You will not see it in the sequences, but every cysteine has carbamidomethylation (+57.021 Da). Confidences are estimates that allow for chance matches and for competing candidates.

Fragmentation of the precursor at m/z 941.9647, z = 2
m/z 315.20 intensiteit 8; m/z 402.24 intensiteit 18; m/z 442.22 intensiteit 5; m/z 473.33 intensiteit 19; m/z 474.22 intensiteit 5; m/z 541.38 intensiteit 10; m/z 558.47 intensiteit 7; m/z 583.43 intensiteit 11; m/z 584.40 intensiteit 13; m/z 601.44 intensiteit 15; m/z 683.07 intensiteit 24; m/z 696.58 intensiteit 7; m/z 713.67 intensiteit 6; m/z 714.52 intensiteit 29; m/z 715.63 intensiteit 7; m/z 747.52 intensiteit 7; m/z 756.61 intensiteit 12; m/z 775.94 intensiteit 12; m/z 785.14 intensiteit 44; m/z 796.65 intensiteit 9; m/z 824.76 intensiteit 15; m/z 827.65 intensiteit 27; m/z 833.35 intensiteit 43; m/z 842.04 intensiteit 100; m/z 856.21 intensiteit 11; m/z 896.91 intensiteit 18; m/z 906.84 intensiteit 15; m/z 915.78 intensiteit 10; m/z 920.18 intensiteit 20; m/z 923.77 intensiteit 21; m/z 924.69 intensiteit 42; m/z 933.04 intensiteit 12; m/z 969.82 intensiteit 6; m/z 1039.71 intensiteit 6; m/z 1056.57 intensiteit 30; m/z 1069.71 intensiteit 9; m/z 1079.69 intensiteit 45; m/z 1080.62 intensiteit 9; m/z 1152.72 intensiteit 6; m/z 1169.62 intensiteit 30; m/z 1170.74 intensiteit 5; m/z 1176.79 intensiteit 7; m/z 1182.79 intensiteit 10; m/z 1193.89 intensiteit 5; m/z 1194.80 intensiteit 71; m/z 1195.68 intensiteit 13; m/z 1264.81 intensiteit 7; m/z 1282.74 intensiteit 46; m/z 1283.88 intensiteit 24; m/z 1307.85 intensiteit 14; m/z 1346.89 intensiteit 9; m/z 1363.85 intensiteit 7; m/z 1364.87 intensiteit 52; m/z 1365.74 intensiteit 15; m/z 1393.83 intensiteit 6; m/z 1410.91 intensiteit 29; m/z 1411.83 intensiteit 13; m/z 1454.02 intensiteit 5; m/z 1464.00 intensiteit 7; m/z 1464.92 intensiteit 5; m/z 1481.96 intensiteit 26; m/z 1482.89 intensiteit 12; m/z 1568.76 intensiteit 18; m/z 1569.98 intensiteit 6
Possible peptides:
#1 TVNGFGIDHDILQASCK(+8) - firm
Elemental formula: C74[13C]6H127N21[15N]2O27S
Calculated mass: 1881.9134 Da
Error: +0.7 ppm
Matched intensity: 75%
Bond coverage: 11 of 16
Neutral mass: 1881.915 Da
Assigned peaks: 402.24 y3; 473.33 y4; 601.44 y5; 714.52 y6; 827.65 y7; 1079.69 y9; 1194.80 y10; 1307.85 y11; 1364.87 y12; 683.07 y12^2; 756.61 y13^2; 842.04 y15^2; 1056.57 b10; 1169.62 b11; 1282.74 b12; 1410.91 b13; 1481.96 b14; 583.43 y5-H2O; 584.40 y5-NH3; 696.58 y6-H2O; 1176.79 y10-H2O; 1346.89 y12-H2O; 747.52 y13-H2O^2; 558.47 b6-H2O; 1039.71 b10-NH3; 1152.72 b11-NH3; 1264.81 b12-H2O; 1393.83 b13-NH3; 1464.00 b14-H2O; 1454.02 a14; 785.14 y14^2 or b15^2; 1568.76 y14 or b15; 933.04 parent-H2O^2; 474.22 y4 iso1; 715.63 y6 iso1; 1080.62 y9 iso1; 1170.74 b11 iso1; 1195.68 y10 iso1; 1283.88 b12 iso1; 1365.74 y12 iso1; 1411.83 b13 iso1; 1482.89 b14 iso1

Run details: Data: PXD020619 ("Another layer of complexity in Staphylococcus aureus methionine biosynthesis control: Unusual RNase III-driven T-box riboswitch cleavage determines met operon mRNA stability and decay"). Organism of origin: Staphylococcus aureus subsp. aureus str. Newman. Recorded for this sample: strain: Newman; material: cells; medium: chemically defined medium without methionine; treatment: methionine addition after methionine deprivation; dose: 10 mM methionine. Proteins were cut into peptides with trypsin. Fragment masses are of low resolution, good to about 0.5 m/z.